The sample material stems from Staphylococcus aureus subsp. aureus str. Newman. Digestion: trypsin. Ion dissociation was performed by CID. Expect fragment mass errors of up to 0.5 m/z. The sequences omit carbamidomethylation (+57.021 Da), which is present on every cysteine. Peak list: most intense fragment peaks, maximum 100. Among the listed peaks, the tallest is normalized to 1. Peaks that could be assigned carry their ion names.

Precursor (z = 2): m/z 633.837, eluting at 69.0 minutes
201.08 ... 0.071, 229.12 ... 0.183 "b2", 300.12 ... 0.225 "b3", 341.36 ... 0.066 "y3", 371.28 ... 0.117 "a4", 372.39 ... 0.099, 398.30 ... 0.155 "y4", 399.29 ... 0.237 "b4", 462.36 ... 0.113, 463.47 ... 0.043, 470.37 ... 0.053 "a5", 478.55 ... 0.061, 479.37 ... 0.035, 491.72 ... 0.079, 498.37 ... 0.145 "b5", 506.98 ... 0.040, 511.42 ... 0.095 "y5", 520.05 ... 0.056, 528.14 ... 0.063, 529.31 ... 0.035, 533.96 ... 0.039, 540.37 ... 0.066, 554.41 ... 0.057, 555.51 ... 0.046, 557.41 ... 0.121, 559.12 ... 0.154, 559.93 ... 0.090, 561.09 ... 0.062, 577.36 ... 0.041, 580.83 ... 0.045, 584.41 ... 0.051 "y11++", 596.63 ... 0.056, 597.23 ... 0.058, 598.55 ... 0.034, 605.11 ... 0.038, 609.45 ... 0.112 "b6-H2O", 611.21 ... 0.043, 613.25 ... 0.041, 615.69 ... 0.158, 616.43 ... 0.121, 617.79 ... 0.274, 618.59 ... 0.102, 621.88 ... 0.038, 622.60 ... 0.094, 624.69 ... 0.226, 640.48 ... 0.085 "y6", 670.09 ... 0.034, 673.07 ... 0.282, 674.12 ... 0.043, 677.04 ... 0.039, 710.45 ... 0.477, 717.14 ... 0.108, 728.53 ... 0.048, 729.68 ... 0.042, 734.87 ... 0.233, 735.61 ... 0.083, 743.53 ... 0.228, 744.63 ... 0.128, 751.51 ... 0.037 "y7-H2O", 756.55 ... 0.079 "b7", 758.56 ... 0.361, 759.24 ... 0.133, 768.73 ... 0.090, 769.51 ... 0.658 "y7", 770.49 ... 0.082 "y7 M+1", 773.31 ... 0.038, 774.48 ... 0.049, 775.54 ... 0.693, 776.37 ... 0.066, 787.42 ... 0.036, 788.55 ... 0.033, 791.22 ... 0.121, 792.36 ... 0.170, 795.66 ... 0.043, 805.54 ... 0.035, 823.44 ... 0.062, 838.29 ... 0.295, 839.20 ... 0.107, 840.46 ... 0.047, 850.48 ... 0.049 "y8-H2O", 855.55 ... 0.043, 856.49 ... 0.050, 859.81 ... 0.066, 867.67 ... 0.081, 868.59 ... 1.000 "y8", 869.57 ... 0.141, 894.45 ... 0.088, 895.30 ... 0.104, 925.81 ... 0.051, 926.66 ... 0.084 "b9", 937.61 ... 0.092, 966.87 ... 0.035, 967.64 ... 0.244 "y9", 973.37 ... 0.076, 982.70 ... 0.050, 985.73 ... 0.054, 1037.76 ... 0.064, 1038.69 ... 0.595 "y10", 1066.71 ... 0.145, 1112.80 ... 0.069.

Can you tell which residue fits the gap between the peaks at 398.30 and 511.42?
Between the peaks lies a gap of 113.12, matching leucine or isoleucine (L/I), for which the residue mass is 113.08.

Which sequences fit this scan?
VEAVVEELGGEK[Label:13C(6)15N(2)]
How sure: near certain, 99%
Also possible: none close

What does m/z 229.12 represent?
The peak at m/z 229.12 is assigned to b2, which represents the first 2 residues (VE), charge 1+.

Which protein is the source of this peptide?
Transcription termination/antitermination protein NusA (nusA, A0A0H3K8E2), residues 259 to 270.

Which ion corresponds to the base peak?
Identity of m/z 868.59: y8 - the last 8 residues (VEELGGEK), charge 1+.

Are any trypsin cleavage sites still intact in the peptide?
There are none.